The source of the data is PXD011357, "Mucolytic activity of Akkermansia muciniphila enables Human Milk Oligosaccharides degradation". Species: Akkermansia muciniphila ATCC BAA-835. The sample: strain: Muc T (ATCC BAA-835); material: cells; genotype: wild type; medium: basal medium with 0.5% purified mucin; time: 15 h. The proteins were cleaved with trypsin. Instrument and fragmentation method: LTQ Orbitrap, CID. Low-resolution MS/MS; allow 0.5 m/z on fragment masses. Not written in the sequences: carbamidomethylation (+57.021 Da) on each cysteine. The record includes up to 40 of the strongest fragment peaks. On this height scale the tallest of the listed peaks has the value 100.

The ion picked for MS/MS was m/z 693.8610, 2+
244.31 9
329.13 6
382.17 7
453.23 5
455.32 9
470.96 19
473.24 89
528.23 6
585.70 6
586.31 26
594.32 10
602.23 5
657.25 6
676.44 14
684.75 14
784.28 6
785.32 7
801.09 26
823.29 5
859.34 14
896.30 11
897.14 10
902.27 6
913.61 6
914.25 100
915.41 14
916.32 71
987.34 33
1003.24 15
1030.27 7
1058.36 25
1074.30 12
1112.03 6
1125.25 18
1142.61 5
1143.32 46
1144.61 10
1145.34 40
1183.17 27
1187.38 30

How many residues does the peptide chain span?
The peptide has 14 residues.

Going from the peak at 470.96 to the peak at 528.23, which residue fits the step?
They sit 57.27 apart, and that matches glycine (G) (residue mass 57.02).

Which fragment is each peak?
{"473.24": "y5", "586.31": "y6", "859.34": "y8", "916.32": "y9", "987.34": "y10", "1058.36": "y11", "1187.38": "y12", "594.32": "y12^2", "329.13": "b3", "470.96": "b5", "528.23": "b6", "801.09": "b8", "914.25": "b9", "1183.17": "b12", "382.17": "b4-18", "453.23": "b5-18", "784.28": "b8-17", "896.30": "b9-18", "684.75": "precursor-18^2", "915.41": "b9+i"}

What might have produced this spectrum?
AQEAAGCILPTAGK
Match confidence: 99%

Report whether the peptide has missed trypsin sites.
No missed cleavages.